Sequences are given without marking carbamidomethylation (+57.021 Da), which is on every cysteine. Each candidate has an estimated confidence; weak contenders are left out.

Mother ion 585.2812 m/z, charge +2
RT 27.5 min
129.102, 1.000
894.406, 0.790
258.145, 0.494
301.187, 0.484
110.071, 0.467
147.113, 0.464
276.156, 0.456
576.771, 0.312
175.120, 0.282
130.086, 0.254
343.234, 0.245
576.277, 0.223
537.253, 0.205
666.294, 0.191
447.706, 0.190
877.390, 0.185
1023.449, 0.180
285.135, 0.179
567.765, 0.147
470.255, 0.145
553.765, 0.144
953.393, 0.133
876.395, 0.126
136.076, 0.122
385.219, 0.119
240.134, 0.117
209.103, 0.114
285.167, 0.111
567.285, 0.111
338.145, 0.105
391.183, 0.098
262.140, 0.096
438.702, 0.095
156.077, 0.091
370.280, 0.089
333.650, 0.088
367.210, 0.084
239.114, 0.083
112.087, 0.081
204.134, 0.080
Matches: {"QRHDELDEK": "99%"}
Mods: none
Molecular formula: C47H76N16O19
Precursor mass error: +0.5 ppm
Matched intensity: 65%
Backbone bonds with an ion: 6 of 8
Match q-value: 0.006
Neutral mass: 1168.548 Da
Order not shown by the fragments: Q1-R2, H3-D4
Fragment assignments:
110.071,immonium H
112.087,immonium R-NH3
129.102,y1-H2O
130.086,y1-NH3
147.113,y1
258.145,y2-H2O
276.156,y2
285.167,b2
333.650,b5^2
391.183,y3
438.702,b7-H2O^2
447.706,b7^2
537.253,b4
576.277,precursor-H2O^2
576.771,precursor-NH3^2
666.294,b5
876.395,b7-H2O
894.406,b7
1023.449,b8

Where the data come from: Proteolysis: trypsin. The fragmentation method was HCD, and the measurements were made on Orbitrap Exploris 480.